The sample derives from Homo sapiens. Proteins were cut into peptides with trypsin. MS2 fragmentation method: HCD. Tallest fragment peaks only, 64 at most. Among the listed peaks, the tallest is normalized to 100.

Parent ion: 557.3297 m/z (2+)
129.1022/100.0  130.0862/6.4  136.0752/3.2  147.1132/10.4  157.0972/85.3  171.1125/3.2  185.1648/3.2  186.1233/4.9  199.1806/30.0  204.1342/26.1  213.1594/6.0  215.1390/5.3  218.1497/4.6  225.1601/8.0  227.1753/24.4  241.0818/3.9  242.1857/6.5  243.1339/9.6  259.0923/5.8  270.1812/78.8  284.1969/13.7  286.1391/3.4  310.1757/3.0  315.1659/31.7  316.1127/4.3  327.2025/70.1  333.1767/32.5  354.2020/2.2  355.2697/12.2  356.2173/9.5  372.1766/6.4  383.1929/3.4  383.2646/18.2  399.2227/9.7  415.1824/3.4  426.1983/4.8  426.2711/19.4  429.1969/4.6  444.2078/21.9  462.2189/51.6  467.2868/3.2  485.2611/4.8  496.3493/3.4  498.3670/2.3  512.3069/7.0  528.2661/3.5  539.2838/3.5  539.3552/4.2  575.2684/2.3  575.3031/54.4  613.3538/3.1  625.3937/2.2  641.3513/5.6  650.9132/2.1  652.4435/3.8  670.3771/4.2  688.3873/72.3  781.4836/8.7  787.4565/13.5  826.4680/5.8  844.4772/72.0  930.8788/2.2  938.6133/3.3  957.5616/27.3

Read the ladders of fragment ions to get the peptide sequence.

The neutral mass is 1112.645 Da for the 2+ precursor at m/z 557.3297.

We read the y series from the C-terminus, starting from water plus a proton (19.018):
y1 147.1132: +128.0954 = K
y2 204.1342: +57.0210 = G
y3 333.1767: +129.0425 = E
y4 462.2189: +129.0422 = E
y5 575.3031: +113.0842 = L/I
y6 688.3873: +113.0842 = L/I
y7 787.4565: +99.0692 = V
y8 844.4772: +57.0207 = G
y9 957.5616: +113.0844 = L/I
Final y -> MH+: 156.09 = a gap that fits R, or G + V (order open)

b series, read from the N-terminus, beginning at a proton (1.007):
b 157.0972: +156.0899 = a gap that fits R, or G + V (order open)
b 270.1812: +113.0840 = L/I
b 327.2025: +57.0213 = G
b 426.2711: +99.0686 = V
b 539.3552: +113.0841 = L/I
b 652.4435: +113.0883 = L/I
b 781.4836: +129.0401 = E
Remaining mass between the last b ion and MH+ - H2O: 314.16 = a gap that fits K + W (order open)

Result: <gap 156.0899>LGVLLEEGK, incomplete where a mass is shown. Leu and Ile weigh the same, so both are written L.

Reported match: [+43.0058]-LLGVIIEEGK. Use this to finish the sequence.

[+43.0058]-L weighs 156.090, for the gap of 156.0899.
Peptide mass: 1112.644 Da (calculated).

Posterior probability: 99%
Peaks accounted for:
- 129.1022: a1
- 130.0862: y1-NH3
- 147.1132: y1
- 157.0972: b1
- 171.1125: int. LG
- 185.1648: int. VI-CO
- 186.1233: y2-H2O
- 199.1806: int. II-CO
- 204.1342: y2
- 213.1594: int. VI
- 215.1390: int. IE-CO
- 227.1753: int. II
- 241.0818: int. EE-H2O
- 242.1857: a2
- 243.1339: int. IE
- 259.0923: int. EE
- 270.1812: b2
- 315.1659: y3-H2O
- 316.1127: int. EEG
- 327.2025: b3
- 333.1767: y3
- 356.2173: int. IIE
- 372.1766: int. IEE
- 383.2646: int. LGVI
- 426.2711: b4
- 429.1969: int. IEEG
- 444.2078: y4-H2O
- 462.2189: y4
- 485.2611: int. IIEE
- 539.3552: b5
- 575.3031: y5
- 652.4435: b6
- 670.3771: y6-H2O
- 688.3873: y6
- 781.4836: b7
- 787.4565: y7
- 826.4680: y8-H2O
- 844.4772: y8
- 957.5616: y9